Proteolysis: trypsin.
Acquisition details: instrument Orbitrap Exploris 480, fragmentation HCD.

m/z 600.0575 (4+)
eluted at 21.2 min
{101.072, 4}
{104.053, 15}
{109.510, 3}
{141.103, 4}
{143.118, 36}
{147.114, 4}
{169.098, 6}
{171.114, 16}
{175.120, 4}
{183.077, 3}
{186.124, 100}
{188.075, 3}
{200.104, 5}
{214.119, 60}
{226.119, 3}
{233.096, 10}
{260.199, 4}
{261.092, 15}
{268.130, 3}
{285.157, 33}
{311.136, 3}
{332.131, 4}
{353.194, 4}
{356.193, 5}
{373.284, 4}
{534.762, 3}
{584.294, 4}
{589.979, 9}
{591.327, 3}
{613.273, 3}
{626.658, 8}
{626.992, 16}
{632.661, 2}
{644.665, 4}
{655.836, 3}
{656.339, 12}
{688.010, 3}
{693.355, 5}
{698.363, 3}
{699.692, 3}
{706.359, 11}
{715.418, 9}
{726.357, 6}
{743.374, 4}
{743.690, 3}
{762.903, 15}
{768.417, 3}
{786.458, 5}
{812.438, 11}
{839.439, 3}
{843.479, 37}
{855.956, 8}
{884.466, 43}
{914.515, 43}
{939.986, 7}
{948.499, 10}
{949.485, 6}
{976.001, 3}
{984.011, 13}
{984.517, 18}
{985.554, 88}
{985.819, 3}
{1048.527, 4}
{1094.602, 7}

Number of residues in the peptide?
22 residues in total.

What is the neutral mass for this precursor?
2396.201 Da, i.e. (m/z − 1.00728) × 4.

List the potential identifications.
AVMEAQGSVLTNKYAEGYPGRR
Est. probability: 0.99

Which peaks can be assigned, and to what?
101.072 Q immonium
104.053 M immonium
143.118 a2
171.114 b2
175.120 y1
332.131 internal-MEA
353.194 y6++
534.762 y9++
589.979 y16+++
613.273 b6-NH3
632.661 y17+++
655.836 y11++
656.339 y18+++
706.359 y12++
762.903 y13++
812.438 y14++
855.956 y15++
884.466 y16++
939.986 y17-NH3++
948.499 y17++
984.011 y18++
984.517 y18++ M+1
1048.527 y19++

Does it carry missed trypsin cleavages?
2, C-terminal to K13 and R21.

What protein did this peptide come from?
Serine hydroxymethyltransferase (glyA, A0A6N7ITW1, Desulfofundulus thermobenzoicus), residues 41 to 62 (not unique: other genes encoding it, 1).

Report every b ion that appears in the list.
b2.

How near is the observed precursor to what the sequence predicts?
Computed m/z 600.0549, giving +4.3 ppm error.